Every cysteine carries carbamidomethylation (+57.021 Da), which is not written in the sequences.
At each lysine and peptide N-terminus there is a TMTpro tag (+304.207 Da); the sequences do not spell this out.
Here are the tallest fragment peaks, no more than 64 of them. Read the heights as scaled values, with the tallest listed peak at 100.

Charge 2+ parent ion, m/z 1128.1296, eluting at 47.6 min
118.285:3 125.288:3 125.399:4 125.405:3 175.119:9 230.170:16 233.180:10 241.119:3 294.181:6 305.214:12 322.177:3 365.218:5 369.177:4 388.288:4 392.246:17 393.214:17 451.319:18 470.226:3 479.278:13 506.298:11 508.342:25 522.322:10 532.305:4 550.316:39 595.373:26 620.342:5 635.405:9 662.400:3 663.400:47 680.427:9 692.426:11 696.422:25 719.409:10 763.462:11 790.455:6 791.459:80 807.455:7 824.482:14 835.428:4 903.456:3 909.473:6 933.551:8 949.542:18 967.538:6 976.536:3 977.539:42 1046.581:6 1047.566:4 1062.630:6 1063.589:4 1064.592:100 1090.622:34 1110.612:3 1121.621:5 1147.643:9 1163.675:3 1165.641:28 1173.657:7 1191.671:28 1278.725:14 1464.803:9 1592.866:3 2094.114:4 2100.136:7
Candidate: SSALQWLTPE(me)QTSGK
Confidence: fairly high
Formula: C88[13C]14H165N21[15N]4O31
Calculated mass: 2254.2454 Da
Matched intensity: 78%
Bond coverage: 14 of 14
Protein: Leukotriene A-4 hydrolase (LTA4H, P09960)
Protein positions: 113-127
Measured neutral mass: 2254.245 Da
Assignments:
  241.119 internal-PE(me)
  305.214 tag ion
  369.177 internal-PE(me)Q
  392.246 b1
  451.319 y1
  470.226 internal-TPE(me)Q
  479.278 b2
  508.342 y2
  522.322 a3
  532.305 b3-H2O
  550.316 b3
  595.373 y3
  635.405 a4
  663.400 b4
  696.422 y4
  763.462 a5
  791.459 b5
  807.455 y5-NH3
  824.482 y5
  949.542 a6
  967.538 y6
  977.539 b6
  1046.581 y7-H2O
  1047.566 y7-NH3
  1062.630 a7
  1064.592 y7
  1090.622 b7
  1163.675 a8
  1165.641 y8
  1173.657 b8-H2O
  1191.671 b8
  1278.725 y9
  1464.803 y10
  1592.866 y11

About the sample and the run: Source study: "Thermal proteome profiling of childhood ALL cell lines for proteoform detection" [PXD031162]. Derived from Homo sapiens. Experimental condition: material: cells; health: childhood B cell precursor acute lymphoblastic leukemia; extract: soluble protein after heat treatment; fraction: 56. Digestion: trypsin. Fragmentation by HCD; spectra measured on Q Exactive HF.